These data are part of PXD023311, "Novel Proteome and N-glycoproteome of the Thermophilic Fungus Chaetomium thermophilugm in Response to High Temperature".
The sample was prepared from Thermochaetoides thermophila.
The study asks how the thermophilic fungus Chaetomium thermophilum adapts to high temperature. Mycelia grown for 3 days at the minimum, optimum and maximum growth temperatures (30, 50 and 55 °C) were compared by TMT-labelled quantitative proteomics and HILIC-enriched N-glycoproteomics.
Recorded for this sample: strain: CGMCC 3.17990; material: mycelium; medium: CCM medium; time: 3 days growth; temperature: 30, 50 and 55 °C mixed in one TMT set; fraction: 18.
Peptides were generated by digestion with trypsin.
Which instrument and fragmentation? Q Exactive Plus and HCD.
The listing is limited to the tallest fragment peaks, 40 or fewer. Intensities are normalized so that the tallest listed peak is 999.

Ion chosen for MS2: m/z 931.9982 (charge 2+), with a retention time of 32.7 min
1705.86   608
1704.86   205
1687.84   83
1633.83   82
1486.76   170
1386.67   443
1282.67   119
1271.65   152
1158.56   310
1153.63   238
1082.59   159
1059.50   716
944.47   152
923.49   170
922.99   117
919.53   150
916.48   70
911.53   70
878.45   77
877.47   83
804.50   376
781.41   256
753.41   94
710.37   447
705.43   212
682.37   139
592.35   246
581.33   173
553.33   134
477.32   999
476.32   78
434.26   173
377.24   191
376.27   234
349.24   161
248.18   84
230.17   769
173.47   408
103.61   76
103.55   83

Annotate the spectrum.
whole tag = 230.17 | a1 = 349.24 | y1 = 376.27 | b1 = 377.24 | b2 = 434.26 | y2 = 477.32 | a3 = 553.33 | b3 = 581.33 | y3 = 592.35 | a4 = 682.37 | y4 = 705.43 | b4 = 710.37 | a5 = 753.41 | b5 = 781.41 | y5 = 804.50 | a6 = 916.48 | y6 = 919.53 | p-H2O^2+ = 922.99 | p-H2O^2+ isotope = 923.49 | b6 = 944.47 | b7 = 1059.50 | y7 = 1082.59 | y8 = 1153.63 | b8 = 1158.56 | b9 = 1271.65 | y9 = 1282.67 | b10 = 1386.67 | y11 = 1486.76

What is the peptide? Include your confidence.
[+229.1629]-FGFEAYDVLDTK[+229.1629] (99%)

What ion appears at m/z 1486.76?
The peak at m/z 1486.76 is the ion y11, which here means the last 11 residues (GFEAYDVLDTK), charge 1+.

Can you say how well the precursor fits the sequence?
Error in ppm: -2.6 (calculated m/z 932.0007).